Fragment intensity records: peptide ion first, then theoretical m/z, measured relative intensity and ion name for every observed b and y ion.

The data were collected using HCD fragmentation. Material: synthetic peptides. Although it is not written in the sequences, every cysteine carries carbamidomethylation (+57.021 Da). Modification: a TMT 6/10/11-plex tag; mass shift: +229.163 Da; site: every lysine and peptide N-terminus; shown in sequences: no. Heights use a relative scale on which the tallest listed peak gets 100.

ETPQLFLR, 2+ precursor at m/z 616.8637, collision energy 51
175.119 69 y1
288.203 8 y2
359.213 69 b1
435.271 5 y3
460.260 100 b2
548.355 3 y4
557.313 3 b3
676.414 1 y5
685.372 40 b4
773.467 4 y6
798.456 3 b5
874.515 1 y7

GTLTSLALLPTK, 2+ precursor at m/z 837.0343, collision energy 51
287.192 53 b1
376.276 45 y1
388.239 100 b2
477.323 18 y2
501.323 61 b3
574.376 57 y3
602.371 69 b4
687.460 5 y4
689.403 95 b5
802.487 41 b6
873.524 24 b7
986.608 2 b8

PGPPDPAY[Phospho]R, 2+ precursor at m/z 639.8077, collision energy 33
175.119 10 y1
384.244 13 b2
481.297 1 b3
586.238 100 y4
693.377 83 b5
798.318 1 y6
861.467 2 b7
895.371 5 y7
952.392 2 y8
1104.496 3 b8

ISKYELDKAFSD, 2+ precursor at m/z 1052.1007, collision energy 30
343.254 24 b1
430.286 9 b2
654.384 12 b7²⁺
787.544 16 b3
796.440 100 y5
833.013 43 b8²⁺
837.461 6 y10²⁺
868.532 74 b9²⁺
880.977 31 y11²⁺
911.467 11 y6
942.066 71 b10²⁺
950.608 9 b4
985.582 54 b11²⁺
1024.551 15 y7
1079.650 19 b5
1153.594 9 y8
1192.734 10 b6
1307.761 75 b7
1316.657 11 y9
1760.947 5 y11

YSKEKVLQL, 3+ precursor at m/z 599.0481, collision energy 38
132.102 21 y1
260.160 43 y2
373.245 14 y3
393.234 100 b1
419.265 29 b3²⁺
480.266 21 b2
483.787 100 b4²⁺
658.439 21 y7²⁺
662.416 57 b5²⁺
701.955 86 y8²⁺
711.950 64 b6²⁺
768.492 64 b7²⁺
829.571 36 y5
832.521 14 b8²⁺
958.613 14 y6
966.566 7 b4

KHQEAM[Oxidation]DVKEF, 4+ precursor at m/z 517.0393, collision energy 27
166.086 39 y1
295.129 3 y2
327.868 5 b4³⁺
351.547 15 b5³⁺
362.747 4 b2²⁺
400.558 26 b6³⁺
426.776 4 b3²⁺
438.901 79 b7³⁺
471.924 4 b8³⁺
491.298 11 b4²⁺
507.262 3 y6²⁺
526.816 17 b5²⁺
591.010 75 b9³⁺
600.334 93 b6²⁺
634.024 100 b10³⁺
652.387 45 y3
657.847 46 b7²⁺
707.382 3 b8²⁺
866.482 4 y5

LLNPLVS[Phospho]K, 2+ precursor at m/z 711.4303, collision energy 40
343.254 100 b1
376.276 23 y1
456.338 62 b2
570.381 91 b3
667.434 10 b4
780.518 19 b5
879.586 10 b6

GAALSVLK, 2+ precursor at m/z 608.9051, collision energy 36
287.192 32 b1
358.229 60 b2
376.276 100 y1
429.266 86 b3
489.360 69 y2
542.350 67 b4
588.428 34 y3
629.382 67 b5
675.460 67 y4
728.450 52 b6
788.544 27 y5
841.534 37 b7
859.581 29 y6
930.619 10 y7

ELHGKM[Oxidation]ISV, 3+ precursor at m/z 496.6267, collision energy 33
118.086 7 y1
205.118 41 y2
305.182 79 b3²⁺
318.202 7 y3
333.692 31 b4²⁺
359.213 48 b1
472.297 100 b2
508.792 14 y7²⁺
512.321 83 b5²⁺
565.334 7 y8²⁺
585.839 31 b6²⁺
609.356 31 b3
642.381 7 b7²⁺
666.377 14 b4
685.897 3 b8²⁺
879.517 14 y6